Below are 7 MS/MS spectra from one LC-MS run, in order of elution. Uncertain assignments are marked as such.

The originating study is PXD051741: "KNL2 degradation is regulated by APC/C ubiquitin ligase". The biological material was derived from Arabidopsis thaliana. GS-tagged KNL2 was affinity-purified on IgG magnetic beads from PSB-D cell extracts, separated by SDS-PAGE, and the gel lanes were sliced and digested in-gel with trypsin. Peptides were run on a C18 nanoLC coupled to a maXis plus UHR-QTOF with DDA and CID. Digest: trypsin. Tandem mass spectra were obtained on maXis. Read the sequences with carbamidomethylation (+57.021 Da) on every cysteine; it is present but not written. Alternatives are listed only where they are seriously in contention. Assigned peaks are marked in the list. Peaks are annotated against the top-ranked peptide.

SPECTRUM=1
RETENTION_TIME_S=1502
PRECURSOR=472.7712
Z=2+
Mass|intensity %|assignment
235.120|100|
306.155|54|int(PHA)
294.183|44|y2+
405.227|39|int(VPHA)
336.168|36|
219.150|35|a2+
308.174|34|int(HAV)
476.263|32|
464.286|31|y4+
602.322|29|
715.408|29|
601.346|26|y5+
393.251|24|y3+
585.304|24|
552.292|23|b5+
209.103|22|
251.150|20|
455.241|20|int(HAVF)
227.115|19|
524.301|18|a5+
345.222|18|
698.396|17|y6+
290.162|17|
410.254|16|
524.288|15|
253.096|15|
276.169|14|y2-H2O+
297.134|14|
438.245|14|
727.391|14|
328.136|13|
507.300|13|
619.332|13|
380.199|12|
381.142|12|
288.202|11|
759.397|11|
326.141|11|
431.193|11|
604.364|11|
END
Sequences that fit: {"FVPHAVFK": "good"}
Mass error: -0.1 ppm

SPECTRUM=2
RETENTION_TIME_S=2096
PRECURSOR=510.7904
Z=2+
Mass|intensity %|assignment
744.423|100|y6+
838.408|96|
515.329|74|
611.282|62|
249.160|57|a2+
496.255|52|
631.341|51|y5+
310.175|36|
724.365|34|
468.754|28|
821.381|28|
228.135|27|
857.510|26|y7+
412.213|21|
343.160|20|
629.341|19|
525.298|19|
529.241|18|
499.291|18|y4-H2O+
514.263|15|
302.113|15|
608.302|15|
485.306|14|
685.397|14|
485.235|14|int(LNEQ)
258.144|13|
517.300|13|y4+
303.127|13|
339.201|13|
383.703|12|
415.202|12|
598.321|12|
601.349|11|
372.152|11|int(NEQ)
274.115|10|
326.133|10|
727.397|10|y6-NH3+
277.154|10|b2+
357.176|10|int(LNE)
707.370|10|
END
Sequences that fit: {"YLLNEQLK": "good"}
Mass error: +1.1 ppm

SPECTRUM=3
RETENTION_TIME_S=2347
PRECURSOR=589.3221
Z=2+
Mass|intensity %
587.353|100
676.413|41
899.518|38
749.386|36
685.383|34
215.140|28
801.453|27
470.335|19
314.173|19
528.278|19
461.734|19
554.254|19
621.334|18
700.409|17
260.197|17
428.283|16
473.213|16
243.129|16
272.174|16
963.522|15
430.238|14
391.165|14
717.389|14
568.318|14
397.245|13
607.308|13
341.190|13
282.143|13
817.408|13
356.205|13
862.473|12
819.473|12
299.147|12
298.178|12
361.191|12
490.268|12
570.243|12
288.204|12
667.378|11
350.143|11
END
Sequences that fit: no reliable match

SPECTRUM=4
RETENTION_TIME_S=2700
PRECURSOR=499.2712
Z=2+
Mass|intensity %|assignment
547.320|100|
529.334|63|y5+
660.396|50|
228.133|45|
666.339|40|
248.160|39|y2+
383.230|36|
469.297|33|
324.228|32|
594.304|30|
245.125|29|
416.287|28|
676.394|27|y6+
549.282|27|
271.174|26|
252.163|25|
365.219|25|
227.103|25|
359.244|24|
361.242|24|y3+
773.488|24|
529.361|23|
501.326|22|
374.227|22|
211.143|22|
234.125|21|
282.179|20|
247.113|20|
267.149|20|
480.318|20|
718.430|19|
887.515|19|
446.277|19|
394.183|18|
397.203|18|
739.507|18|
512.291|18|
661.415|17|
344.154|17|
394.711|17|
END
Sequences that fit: {"SSFFPALTK": "fair"}

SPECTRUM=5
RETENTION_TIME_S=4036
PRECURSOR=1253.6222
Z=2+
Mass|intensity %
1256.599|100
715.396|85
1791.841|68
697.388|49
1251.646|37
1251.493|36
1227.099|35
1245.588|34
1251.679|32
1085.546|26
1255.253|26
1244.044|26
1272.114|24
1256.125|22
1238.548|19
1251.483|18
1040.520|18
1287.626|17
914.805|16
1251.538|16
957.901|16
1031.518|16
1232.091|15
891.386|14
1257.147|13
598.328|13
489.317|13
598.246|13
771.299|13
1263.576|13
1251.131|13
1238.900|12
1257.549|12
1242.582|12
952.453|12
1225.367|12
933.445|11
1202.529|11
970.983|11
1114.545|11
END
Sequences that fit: no reliable match

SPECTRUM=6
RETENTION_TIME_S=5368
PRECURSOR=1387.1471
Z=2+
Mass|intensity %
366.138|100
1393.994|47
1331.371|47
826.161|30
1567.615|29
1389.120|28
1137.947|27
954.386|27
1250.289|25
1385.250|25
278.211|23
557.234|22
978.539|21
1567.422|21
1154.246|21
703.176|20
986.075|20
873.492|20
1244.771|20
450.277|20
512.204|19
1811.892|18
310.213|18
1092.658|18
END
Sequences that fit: no peptide assigned

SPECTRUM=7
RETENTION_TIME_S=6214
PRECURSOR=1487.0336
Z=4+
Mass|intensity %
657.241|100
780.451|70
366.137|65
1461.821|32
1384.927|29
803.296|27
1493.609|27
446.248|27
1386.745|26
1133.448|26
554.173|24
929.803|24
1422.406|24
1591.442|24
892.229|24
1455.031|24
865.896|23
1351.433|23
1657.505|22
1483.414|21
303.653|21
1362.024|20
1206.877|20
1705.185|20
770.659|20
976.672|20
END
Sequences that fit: none found